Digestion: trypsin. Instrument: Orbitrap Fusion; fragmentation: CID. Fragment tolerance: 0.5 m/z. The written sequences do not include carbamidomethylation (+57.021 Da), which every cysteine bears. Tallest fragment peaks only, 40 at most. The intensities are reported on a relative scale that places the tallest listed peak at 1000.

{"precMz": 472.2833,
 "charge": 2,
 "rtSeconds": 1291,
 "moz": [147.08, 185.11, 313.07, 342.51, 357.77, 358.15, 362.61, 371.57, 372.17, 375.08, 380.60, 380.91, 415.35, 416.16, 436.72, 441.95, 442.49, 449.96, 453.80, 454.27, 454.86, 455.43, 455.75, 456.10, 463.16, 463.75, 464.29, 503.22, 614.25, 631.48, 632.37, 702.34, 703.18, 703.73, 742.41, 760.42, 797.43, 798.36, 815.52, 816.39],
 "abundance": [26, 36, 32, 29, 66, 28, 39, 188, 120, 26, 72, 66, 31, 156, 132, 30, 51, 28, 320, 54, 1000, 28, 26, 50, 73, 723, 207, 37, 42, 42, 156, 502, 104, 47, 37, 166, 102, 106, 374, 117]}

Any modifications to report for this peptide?
No, none to report.

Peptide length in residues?
A total of 8 residues.

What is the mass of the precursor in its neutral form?
Neutral mass = 2 × (m/z − 1.00728) = 942.552 Da.

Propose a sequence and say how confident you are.
KIAEQNLK
How sure: 99%

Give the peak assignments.
y1 (147.08), y5 (631.48), y6 (702.34), y7 (815.52), b3 (313.07), b7 (797.43), y5-NH3 (614.25), y7-NH3 (798.36), prec-H2O²⁺ (463.75), y6 M+1 (703.18), y7 M+1 (816.39)